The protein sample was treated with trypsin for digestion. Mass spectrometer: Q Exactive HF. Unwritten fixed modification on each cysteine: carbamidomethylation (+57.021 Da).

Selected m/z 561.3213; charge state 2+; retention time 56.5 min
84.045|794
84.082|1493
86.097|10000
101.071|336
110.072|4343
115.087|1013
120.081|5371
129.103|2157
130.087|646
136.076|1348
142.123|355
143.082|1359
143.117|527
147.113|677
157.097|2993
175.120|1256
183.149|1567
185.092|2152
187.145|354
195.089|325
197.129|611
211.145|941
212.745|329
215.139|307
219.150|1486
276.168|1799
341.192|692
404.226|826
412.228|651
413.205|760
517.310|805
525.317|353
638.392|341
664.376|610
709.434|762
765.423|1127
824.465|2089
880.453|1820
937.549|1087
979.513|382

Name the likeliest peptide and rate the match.
SPIDALLAGHK (0.99)

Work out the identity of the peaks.
84.082 -> imm. K-NH3, 86.097 -> imm. L/I, 110.072 -> imm. H, 129.103 -> y1-H2O, 130.087 -> y1-NH3, 147.113 -> y1, 157.097 -> a2, 183.149 -> internal-PI-CO, 185.092 -> b2, 195.089 -> internal-GH, 211.145 -> internal-PI, 341.192 -> y3, 404.226 -> y8-NH3++, 412.228 -> y4, 413.205 -> b4, 525.317 -> y5, 638.392 -> y6, 709.434 -> y7, 824.465 -> y8, 937.549 -> y9

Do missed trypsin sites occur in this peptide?
No site was missed.

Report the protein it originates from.
Transcriptional regulator (MLI01_10960, A0A4Y4B345, Microbacterium maritypicum), residues 101 to 111 (shared; other genes: 2).

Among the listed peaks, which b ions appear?
b2 and b4.